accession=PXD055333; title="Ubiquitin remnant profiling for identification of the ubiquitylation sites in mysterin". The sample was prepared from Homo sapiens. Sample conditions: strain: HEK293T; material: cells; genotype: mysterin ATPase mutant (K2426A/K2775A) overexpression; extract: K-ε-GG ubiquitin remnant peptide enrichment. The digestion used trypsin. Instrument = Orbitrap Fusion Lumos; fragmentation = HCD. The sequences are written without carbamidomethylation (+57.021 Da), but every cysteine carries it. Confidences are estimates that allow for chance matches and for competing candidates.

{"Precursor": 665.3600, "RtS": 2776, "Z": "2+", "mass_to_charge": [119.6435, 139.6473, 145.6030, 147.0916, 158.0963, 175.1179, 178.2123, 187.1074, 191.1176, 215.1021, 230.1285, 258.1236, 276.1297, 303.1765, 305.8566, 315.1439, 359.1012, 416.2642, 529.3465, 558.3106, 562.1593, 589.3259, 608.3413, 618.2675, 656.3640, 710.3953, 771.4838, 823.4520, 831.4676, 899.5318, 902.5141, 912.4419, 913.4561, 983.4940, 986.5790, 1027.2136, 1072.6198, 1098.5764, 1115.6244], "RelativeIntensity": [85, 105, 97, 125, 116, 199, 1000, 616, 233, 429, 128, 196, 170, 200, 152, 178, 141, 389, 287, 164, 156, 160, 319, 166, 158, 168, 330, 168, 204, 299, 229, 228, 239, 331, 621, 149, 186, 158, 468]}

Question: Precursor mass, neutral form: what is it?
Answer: Taking the proton mass 1.00728 off the m/z and then multiplying by 2 gives 1328.705 Da.

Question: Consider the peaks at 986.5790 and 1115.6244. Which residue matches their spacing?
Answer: The peaks are 129.0454 apart, matching glutamate (E) with residue mass 129.0426.

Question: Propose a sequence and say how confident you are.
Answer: DVESQK[GG]ILQR (near certain)

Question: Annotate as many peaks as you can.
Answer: 175.1179: y1, 187.1074: a2, 215.1021: b2, 303.1765: y2, 416.2642: y3, 529.3465: y4, 558.3106: y8^2, 656.3640: precursor-H2O^2, 771.4838: y5, 899.5318: y6, 986.5790: y7, 1098.5764: y8-NH3, 1115.6244: y8